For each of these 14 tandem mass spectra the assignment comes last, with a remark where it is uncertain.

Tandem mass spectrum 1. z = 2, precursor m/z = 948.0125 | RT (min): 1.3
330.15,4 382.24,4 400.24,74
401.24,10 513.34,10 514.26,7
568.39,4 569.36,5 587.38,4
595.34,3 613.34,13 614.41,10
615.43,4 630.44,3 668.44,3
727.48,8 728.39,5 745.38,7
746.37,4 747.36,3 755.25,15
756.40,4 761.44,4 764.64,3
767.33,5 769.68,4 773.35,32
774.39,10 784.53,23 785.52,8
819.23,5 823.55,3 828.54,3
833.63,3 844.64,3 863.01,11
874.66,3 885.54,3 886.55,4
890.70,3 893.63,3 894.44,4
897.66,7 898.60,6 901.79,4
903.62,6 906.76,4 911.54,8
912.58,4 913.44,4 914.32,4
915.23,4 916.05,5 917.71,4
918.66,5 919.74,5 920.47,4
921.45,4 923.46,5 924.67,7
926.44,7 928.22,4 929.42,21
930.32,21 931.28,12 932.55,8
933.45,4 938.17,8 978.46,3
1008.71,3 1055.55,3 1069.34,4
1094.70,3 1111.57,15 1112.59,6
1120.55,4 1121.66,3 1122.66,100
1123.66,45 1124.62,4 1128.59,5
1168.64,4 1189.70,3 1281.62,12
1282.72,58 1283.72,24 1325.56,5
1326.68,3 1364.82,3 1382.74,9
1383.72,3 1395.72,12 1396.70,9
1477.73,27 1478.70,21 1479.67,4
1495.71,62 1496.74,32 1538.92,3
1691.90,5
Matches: {"AVGEE[Methyl]LC[Carbamidomethyl]PQLGLTIPVGK": "75%", "AVGE[Methyl]ELC[Carbamidomethyl]PQLGLTIPVGK": "15%"}
Matched peaks for the leading candidate: 382.24 = y4-H2O, 400.24 = y4, 401.24 = y4 M+1, 513.34 = y5, 595.34 = b6-H2O, 613.34 = b6, 614.41 = y6, 615.43 = y6 M+1, 727.48 = y7, 745.38 = a7, 755.25 = b7-H2O, 756.40 = b7-H2O M+1, 773.35 = b7, 774.39 = b7 M+1, 784.53 = y8, 785.52 = y8 M+1, 863.01 = y16²⁺, 897.66 = y9, 1111.57 = b10, 1112.59 = b10 M+1, 1122.66 = y11, 1123.66 = y11 M+1, 1168.64 = b11, 1281.62 = b12, 1282.72 = y12, 1283.72 = y12 M+1, 1382.74 = b13, 1383.72 = b13 M+1, 1395.72 = y13, 1396.70 = y13 M+1, 1477.73 = b14-H2O, 1478.70 = b14-H2O M+1, 1495.71 = b14, 1496.74 = b14 M+1, 1538.92 = y14, 1691.90 = b16

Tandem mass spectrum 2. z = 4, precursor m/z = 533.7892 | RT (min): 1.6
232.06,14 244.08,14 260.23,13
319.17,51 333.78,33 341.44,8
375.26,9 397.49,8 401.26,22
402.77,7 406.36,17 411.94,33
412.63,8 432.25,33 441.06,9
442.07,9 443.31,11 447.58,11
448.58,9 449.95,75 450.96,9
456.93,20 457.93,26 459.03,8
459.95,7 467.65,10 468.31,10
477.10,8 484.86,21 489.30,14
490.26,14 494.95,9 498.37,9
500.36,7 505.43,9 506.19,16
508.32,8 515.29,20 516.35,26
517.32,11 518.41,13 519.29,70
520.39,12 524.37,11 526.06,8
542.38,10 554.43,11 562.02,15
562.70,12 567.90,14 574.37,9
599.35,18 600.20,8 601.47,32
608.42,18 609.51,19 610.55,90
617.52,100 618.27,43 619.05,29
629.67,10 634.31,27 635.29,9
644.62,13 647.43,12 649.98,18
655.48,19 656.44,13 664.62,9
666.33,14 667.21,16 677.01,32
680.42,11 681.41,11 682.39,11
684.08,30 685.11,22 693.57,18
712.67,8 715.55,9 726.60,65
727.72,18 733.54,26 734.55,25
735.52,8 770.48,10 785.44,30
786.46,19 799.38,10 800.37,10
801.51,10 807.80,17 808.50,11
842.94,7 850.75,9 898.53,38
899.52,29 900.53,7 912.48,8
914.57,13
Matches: {"ASAMASSARAAGADLVLAAASIR picked at isotope +1": "65%"}
Matched peaks: 375.26 = y3, 432.25 = b5, 500.36 = y5-NH3, 519.29 = b6, 520.39 = b6 M+1, 649.98 = y14²⁺, 666.33 = b15²⁺, 850.75 = y18²⁺

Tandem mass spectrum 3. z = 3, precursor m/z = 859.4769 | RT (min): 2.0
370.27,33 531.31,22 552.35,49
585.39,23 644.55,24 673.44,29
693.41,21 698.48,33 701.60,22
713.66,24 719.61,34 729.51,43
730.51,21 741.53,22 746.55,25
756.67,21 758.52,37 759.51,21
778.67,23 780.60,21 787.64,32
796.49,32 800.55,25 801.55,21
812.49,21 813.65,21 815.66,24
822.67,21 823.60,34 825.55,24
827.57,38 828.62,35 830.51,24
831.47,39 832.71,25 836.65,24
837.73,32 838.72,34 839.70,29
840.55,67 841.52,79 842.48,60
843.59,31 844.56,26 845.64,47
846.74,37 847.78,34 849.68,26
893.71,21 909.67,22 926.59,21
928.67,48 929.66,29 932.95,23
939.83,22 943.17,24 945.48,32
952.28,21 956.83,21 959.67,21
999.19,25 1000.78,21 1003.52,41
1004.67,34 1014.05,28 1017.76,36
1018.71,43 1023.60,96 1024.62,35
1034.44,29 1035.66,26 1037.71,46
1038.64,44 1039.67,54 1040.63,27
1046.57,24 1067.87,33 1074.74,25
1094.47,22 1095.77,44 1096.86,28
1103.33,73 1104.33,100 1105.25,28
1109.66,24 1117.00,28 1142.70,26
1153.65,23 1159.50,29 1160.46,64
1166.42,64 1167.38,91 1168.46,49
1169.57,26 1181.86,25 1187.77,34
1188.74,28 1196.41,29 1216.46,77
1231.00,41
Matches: {"NAALPILFAALLAEEP[Oxidation]VEIQNVPK": "70%"}
Matched peaks: 370.27 = b4, 585.39 = y5, 693.41 = b7, 698.48 = y6, 741.53 = y13²⁺, 827.57 = y7, 840.55 = b8, 926.59 = y8, 999.19 = y18²⁺, 1039.67 = y9, 1040.63 = y9 M+1, 1095.77 = b11, 1096.86 = b11 M+1, 1104.33 = y20²⁺, 1167.38 = b22²⁺, 1196.41 = y22²⁺

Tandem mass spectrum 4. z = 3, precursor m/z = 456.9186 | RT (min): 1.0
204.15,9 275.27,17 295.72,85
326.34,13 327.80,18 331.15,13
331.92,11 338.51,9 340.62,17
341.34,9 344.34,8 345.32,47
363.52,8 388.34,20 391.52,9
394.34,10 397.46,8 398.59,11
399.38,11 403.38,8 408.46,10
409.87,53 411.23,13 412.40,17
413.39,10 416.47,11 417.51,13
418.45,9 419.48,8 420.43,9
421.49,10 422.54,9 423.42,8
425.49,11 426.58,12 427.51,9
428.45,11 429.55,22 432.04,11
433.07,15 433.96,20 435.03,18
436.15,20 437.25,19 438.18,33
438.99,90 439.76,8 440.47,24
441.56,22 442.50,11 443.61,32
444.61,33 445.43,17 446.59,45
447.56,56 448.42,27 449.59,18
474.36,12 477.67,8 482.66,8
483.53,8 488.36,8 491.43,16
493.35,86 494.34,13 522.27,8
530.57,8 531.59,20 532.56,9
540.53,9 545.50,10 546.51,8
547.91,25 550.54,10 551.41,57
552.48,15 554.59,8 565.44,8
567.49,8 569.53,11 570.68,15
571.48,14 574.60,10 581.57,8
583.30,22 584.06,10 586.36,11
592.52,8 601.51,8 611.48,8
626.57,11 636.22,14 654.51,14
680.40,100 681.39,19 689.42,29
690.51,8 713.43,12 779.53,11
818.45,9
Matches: {"HIE[Methyl]VPVEYIAGK": "85%"}
Share of listed intensity explained: 40% | Bonds covered: 8 of 11
Matched peaks: 204.15 = y2, 275.27 = y3, 295.72 = b5²⁺, 345.32 = b6²⁺, 388.34 = y4, 394.34 = b3, 409.87 = b7²⁺, 438.99 = y8²⁺, 488.36 = y9²⁺, 491.43 = b8²⁺, 493.35 = b4, 494.34 = b4 M+1, 547.91 = b9²⁺, 551.41 = y5, 552.48 = y5 M+1, 680.40 = y6, 681.39 = y6 M+1, 689.42 = b6, 690.51 = b6 M+1, 779.53 = y7, 818.45 = b7

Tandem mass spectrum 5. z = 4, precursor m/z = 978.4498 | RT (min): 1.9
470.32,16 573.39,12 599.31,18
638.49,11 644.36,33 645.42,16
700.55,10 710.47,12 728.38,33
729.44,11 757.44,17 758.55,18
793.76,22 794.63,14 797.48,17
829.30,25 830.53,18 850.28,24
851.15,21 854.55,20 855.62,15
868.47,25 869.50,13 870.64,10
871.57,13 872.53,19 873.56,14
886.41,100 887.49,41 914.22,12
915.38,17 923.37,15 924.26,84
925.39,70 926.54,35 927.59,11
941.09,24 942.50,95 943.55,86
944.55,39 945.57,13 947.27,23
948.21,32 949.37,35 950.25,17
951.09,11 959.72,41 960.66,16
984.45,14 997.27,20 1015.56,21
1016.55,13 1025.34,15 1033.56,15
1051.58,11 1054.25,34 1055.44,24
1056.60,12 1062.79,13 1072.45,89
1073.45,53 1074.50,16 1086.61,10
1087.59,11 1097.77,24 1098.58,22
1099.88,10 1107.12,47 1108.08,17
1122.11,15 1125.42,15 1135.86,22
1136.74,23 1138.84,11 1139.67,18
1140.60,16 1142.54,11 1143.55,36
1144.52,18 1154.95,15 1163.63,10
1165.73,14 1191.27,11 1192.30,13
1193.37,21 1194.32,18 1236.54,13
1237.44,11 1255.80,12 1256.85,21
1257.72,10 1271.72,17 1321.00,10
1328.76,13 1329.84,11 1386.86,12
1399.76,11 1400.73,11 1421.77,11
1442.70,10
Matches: {"GTFPQLNLAPVNFDALFM[Oxidation]NYLQQ[Deamidated]QAGEGTEEHQDA": "25%", "GTFPQLN[Deamidated]LAPVNFDALFM[Oxidation]NYLQQQAGEGTEEHQDA": "15%", "GTFPQ[Deamidated]LNLAPVNFDALFM[Oxidation]NYLQQQAGEGTEEHQDA": "10%", "GTFPQLNLAPVNFDALFM[Oxidation]N[Deamidated]YLQQQAGEGTEEHQDA": "10%"}
Matched peaks for the leading candidate: 470.32 = y4, 599.31 = y5, 644.36 = b6, 645.42 = b6 M+1, 728.38 = y6, 729.44 = y6 M+1, 829.30 = y7, 871.57 = b8, 886.41 = y8, 887.49 = y8 M+1, 942.50 = b9, 959.72 = y17²⁺, 997.27 = b18²⁺, 1015.56 = y9, 1016.55 = y9 M+1, 1033.56 = y18²⁺, 1054.25 = b19²⁺, 1072.45 = y10, 1073.45 = y10 M+1, 1107.12 = y19²⁺, 1135.86 = b20²⁺, 1143.55 = y11, 1144.52 = y11 M+1, 1163.63 = y20²⁺, 1192.30 = b21²⁺, 1399.76 = b13

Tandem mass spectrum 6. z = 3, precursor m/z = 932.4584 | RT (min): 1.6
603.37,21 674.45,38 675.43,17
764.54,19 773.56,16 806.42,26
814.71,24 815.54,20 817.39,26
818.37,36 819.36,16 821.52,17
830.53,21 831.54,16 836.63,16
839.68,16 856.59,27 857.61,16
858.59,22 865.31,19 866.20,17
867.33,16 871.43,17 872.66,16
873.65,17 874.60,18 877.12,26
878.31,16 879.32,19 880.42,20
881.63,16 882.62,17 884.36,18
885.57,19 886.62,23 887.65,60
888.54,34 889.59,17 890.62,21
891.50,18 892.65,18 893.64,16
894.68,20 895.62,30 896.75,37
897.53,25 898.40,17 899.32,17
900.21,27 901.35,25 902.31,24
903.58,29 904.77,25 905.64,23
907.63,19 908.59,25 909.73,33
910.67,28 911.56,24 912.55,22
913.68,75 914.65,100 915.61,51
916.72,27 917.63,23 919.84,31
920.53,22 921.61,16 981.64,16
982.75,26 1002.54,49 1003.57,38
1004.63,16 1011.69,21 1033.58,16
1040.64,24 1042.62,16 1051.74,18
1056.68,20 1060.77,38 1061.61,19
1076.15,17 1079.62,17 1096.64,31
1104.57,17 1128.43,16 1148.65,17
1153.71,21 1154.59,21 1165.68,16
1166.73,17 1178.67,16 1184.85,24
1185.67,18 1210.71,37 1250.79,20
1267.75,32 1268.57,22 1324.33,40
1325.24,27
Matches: unknown

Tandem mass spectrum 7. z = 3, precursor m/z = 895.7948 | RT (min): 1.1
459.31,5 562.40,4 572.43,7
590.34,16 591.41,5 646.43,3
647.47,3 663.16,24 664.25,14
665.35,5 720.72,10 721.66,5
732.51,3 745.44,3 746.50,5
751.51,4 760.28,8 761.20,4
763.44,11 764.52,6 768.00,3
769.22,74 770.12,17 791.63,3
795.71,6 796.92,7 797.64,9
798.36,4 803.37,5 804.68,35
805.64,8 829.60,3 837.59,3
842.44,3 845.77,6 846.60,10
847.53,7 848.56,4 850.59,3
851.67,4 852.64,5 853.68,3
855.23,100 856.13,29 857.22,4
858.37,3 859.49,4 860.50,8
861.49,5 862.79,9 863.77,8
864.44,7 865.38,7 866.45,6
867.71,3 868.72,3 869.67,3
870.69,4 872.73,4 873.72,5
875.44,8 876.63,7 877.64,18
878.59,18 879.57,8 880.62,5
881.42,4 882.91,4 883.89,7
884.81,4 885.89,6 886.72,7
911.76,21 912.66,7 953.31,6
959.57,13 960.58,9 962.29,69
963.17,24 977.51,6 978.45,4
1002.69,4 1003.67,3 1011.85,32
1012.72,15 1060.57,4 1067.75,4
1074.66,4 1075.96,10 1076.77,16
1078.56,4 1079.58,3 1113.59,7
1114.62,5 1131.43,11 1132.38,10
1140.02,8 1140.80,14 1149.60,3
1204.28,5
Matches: {"MFQQEVTITAPN[Deamidated]GLHTRPAAQFVK": "80%", "MFQQEVTITAPNGLHTRPAAQ[Deamidated]FVK": "10%"}
Matched peaks for the leading candidate: 663.16 = y12²⁺ or y6, 720.72 = y13²⁺, 763.44 = b6, 764.52 = b6 M+1, 769.22 = y14²⁺, 804.68 = y15²⁺, 855.23 = y16²⁺, 864.44 = b7, 911.76 = y17²⁺, 959.57 = b8-H2O, 960.58 = b8-H2O M+1, 962.29 = y18²⁺, 977.51 = b8, 978.45 = b8 M+1, 1011.85 = y19²⁺ or b18²⁺, 1075.96 = y20²⁺, 1078.56 = b9, 1079.58 = b9 M+1, 1140.02 = y21²⁺, 1149.60 = b10

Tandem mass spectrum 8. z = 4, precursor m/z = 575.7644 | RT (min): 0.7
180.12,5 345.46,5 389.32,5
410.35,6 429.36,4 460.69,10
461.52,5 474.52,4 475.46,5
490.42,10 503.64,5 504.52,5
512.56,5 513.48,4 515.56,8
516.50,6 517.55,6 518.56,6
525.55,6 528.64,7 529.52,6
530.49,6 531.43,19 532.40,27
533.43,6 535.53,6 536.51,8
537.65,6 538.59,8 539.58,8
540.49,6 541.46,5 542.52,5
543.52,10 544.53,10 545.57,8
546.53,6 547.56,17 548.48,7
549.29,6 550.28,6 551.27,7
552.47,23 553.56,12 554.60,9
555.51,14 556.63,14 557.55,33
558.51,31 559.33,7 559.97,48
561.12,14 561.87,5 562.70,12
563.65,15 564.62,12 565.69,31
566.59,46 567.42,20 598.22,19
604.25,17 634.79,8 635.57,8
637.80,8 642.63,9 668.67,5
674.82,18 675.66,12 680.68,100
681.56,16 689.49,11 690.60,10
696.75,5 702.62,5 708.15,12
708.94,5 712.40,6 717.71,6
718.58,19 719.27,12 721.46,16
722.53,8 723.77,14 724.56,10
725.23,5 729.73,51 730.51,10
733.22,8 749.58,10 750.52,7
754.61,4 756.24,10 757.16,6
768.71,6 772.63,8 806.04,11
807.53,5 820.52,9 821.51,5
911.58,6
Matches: {"IM[Oxidation]NDEHFQHGGTNIHYLEK picked at isotope +1": "65%", "IM[Oxidation]NDEHFQ[Deamidated]HGGTNIHYLEK": "10%", "IM[Oxidation]N[Deamidated]DEHFQHGGTNIHYLEK": "5%"}
Matched peaks for the leading candidate: 389.32 = y3, 552.47 = y4, 566.59 = y10²⁺, 604.25 = y15³⁺ or b10-H2O²⁺, 634.79 = y11²⁺, 642.63 = y16³⁺, 680.68 = y17³⁺, 689.49 = y5, 718.58 = b18³⁺, 729.73 = y18³⁺, 749.58 = b13²⁺, 756.24 = b6, 757.16 = b6 M+1, 806.04 = b14²⁺

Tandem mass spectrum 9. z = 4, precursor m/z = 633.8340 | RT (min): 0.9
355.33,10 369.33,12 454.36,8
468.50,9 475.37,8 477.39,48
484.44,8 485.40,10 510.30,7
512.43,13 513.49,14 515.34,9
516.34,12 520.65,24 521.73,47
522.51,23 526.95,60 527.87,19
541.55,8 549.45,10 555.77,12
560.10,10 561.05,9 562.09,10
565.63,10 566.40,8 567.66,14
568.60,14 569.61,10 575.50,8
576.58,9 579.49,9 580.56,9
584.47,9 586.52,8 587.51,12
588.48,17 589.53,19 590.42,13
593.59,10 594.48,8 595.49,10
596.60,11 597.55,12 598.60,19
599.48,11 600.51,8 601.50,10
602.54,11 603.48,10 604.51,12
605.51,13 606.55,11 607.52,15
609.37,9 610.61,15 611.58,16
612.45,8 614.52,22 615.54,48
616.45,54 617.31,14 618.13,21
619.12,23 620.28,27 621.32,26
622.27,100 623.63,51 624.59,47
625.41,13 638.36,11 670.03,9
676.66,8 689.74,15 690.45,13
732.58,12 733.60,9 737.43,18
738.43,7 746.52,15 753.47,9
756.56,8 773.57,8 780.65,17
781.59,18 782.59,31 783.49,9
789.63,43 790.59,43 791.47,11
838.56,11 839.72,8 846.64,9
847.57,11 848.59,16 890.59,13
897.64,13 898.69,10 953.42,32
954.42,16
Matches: unassigned

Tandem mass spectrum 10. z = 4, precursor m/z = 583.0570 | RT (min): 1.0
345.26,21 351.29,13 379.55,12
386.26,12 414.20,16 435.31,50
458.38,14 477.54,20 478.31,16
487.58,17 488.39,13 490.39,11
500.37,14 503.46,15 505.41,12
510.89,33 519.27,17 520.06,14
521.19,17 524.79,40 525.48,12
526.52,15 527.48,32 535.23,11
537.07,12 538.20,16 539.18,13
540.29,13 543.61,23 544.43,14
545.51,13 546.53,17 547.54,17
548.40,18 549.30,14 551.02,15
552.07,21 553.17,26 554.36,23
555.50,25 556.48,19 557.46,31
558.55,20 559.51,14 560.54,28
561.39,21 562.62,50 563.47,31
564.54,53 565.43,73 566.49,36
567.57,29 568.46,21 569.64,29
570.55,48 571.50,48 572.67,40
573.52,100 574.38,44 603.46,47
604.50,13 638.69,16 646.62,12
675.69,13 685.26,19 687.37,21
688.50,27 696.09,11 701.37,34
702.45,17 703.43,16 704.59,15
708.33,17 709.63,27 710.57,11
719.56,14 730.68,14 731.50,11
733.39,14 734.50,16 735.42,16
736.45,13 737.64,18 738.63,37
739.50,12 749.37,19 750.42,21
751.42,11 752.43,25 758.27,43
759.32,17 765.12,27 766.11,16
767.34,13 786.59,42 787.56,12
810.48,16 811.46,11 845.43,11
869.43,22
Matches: {"[Delta:H(2)C(2)]-FGQQEAAPVVAPAPAPAPEVQTK": "60%"}
Matched peaks: 562.62 = b11²⁺, 603.46 = y12²⁺, 687.37 = b6, 688.50 = y14²⁺, 701.37 = y6, 702.45 = y6 M+1, 758.27 = b7, 759.32 = b7 M+1, 786.59 = y16²⁺, 869.43 = y8

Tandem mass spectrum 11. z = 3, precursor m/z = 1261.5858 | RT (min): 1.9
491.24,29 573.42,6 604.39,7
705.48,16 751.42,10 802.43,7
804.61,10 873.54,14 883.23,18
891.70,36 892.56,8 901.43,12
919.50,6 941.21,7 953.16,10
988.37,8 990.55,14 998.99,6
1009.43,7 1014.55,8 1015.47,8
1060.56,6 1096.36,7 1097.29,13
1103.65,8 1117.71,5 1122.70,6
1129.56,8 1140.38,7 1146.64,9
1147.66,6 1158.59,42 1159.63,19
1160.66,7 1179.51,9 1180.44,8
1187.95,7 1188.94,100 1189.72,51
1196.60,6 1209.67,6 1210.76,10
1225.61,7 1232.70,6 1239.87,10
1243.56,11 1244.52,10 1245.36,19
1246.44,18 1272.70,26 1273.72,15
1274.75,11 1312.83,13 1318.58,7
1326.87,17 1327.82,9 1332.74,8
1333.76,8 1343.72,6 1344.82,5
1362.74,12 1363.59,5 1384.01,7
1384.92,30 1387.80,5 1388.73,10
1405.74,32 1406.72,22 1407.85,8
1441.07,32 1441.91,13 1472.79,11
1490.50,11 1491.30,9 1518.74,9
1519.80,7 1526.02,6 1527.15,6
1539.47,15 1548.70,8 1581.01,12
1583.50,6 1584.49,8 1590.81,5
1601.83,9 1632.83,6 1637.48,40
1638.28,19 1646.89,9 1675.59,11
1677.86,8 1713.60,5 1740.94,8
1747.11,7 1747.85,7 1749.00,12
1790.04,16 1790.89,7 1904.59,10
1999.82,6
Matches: {"FSLNC[Carbamidomethyl]PEANLSEWEQVIYEEANPAGEVTIGMVGK picked at isotope +1": "95%"}
Share of listed intensity explained: 35% | Bonds covered: 18 of 33
Matched peaks: 491.24 = y5, 604.39 = y6, 705.48 = y7, 804.61 = y8, 883.23 = y17²⁺, 901.43 = b8-H2O, 919.50 = b8, 953.16 = b16²⁺, 990.55 = y10, 1009.43 = b17²⁺, 1117.71 = y21²⁺, 1129.56 = b10-NH3, 1146.64 = b10 or b19-H2O²⁺, 1158.59 = y12, 1159.63 = y12 M+1, 1210.76 = y22²⁺, 1272.70 = y13, 1273.72 = y13 M+1, 1312.83 = b22²⁺, 1318.58 = y24²⁺, 1343.72 = y14, 1344.82 = y14 M+1, 1362.74 = b12, 1363.59 = b12 M+1, 1387.80 = b24-H2O²⁺, 1472.79 = y15, 1539.47 = b27²⁺, 1548.70 = b13, 1581.01 = y29²⁺ or b28-H2O²⁺, 1601.83 = y16, 1637.48 = b29-H2O²⁺, 1677.86 = b14, 1747.85 = y17-NH3, 1790.04 = b32²⁺

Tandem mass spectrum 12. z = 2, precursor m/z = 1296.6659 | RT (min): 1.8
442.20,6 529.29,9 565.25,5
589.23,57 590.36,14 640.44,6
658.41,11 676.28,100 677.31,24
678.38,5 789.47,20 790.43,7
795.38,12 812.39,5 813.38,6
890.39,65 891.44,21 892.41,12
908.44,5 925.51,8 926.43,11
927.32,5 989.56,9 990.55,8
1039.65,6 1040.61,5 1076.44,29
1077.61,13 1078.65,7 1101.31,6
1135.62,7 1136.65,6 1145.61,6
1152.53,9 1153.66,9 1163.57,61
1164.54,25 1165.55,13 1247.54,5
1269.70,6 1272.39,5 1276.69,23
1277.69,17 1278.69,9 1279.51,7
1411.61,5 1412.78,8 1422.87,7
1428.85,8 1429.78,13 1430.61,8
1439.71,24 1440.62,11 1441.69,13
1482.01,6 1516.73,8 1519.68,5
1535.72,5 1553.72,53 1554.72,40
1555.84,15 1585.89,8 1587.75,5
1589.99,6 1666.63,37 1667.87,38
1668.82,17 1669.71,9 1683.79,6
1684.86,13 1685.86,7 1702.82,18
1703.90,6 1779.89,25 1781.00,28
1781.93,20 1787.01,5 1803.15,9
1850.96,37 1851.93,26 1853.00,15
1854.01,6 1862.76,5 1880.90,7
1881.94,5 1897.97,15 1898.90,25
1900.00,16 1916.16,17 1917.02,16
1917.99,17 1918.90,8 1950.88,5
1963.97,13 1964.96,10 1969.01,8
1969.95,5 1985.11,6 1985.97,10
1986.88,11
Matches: {"LGVEN[Deamidated]DIALLNYLSSVTLSPTDKE": "60%", "LGVENDIALLN[Deamidated]YLSSVTLSPTDKE": "15%"}
Matched peaks for the leading candidate: 589.23 = y5, 590.36 = y5 M+1, 676.28 = y6, 677.31 = y6 M+1, 789.47 = y7, 790.43 = y7 M+1, 795.38 = b8-H2O, 813.38 = b8, 890.39 = y8, 891.44 = y8 M+1, 908.44 = b9-H2O, 926.43 = b9, 927.32 = b9 M+1, 989.56 = y9, 1039.65 = b10, 1076.44 = y10, 1077.61 = y10 M+1, 1135.62 = b11-H2O, 1145.61 = y11-H2O, 1153.66 = b11, 1163.57 = y11, 1164.54 = y11 M+1, 1276.69 = y12, 1277.69 = y12 M+1, 1411.61 = b13-H2O, 1412.78 = b13-NH3, 1429.78 = b13, 1430.61 = b13 M+1, 1439.71 = y13, 1440.62 = y13 M+1, 1516.73 = b14, 1535.72 = y14-H2O, 1553.72 = y14, 1554.72 = y14 M+1, 1666.63 = y15, 1684.86 = b16-H2O, 1702.82 = b16, 1703.90 = b16 M+1, 1779.89 = y16, 1781.00 = y16 M+1, 1787.01 = b17-NH3, 1850.96 = y17, 1851.93 = y17 M+1, 1898.90 = b18-H2O, 1917.02 = b18, 1917.99 = b18 M+1, 1963.97 = y18, 1964.96 = y18 M+1, 1985.97 = b19-H2O, 1986.88 = b19-H2O M+1

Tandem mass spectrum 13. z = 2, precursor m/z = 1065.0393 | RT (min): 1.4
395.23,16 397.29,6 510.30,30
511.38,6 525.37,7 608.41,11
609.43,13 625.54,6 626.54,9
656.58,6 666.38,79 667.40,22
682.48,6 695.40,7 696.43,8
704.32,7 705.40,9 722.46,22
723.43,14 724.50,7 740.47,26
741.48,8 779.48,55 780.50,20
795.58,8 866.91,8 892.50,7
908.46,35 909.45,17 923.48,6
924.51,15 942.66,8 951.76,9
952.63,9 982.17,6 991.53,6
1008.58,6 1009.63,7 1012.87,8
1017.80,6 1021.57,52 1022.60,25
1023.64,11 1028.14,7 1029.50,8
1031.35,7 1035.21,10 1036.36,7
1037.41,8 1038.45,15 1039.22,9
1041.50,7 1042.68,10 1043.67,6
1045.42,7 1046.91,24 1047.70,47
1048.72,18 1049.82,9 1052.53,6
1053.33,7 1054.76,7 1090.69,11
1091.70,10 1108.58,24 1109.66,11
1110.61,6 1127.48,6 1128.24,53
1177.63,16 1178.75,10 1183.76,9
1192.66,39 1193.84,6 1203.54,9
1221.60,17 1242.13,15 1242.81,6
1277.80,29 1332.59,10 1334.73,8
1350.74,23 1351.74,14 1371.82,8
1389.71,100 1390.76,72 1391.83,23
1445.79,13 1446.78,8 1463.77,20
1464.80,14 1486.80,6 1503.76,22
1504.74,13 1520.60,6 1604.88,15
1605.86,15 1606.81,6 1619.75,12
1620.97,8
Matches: {"[Acetyl]-LAGLQTNPDGVLELGVDYGR": "50%"}
Matched peaks: 395.23 = y3, 397.29 = b4, 510.30 = y4, 511.38 = y4 M+1, 525.37 = b5, 608.41 = b6-H2O, 609.43 = b6-NH3 or y5, 666.38 = y6, 667.40 = y6 M+1, 695.40 = y13²⁺, 722.46 = b7-H2O, 740.47 = b7, 741.48 = b7 M+1, 779.48 = y7, 780.50 = y7 M+1, 866.91 = y16²⁺, 908.46 = y8, 909.45 = y8 M+1, 923.48 = y17²⁺, 924.51 = a9, 991.53 = b10-H2O, 1009.63 = b10, 1021.57 = y9, 1022.60 = y9 M+1, 1108.58 = b11, 1109.66 = b11 M+1, 1177.63 = y11, 1178.75 = y11 M+1, 1221.60 = b12, 1350.74 = b13, 1351.74 = b13 M+1, 1371.82 = y13-H2O, 1389.71 = y13, 1390.76 = y13 M+1, 1445.79 = b14-H2O, 1463.77 = b14, 1464.80 = b14 M+1, 1486.80 = y14-NH3, 1503.76 = y14, 1504.74 = y14 M+1, 1604.88 = y15, 1605.86 = y15 M+1, 1619.75 = b16

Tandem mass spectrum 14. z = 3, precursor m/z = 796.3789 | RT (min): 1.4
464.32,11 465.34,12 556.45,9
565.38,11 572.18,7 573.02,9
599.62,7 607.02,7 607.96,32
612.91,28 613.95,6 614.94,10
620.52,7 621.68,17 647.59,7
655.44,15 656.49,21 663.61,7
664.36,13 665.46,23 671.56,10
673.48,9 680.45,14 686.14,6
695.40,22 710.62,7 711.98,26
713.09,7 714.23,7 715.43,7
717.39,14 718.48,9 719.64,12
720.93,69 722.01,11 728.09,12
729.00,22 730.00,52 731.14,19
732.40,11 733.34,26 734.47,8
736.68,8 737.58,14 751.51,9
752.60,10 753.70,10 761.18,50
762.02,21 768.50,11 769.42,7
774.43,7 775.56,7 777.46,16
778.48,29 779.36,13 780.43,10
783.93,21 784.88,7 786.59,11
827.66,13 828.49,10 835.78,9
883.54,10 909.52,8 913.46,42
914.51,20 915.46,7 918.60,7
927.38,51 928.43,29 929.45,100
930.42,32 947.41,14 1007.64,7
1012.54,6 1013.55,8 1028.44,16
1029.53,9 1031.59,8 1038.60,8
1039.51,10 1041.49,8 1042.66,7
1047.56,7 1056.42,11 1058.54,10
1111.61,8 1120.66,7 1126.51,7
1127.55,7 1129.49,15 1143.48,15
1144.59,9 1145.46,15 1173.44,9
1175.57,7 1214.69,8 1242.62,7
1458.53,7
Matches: unknown

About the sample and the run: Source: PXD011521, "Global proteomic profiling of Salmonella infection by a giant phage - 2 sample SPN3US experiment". Cleavage enzyme: trypsin. Data acquired on LTQ Orbitrap Velos. MS2 resolution: low (0.5 m/z tolerance).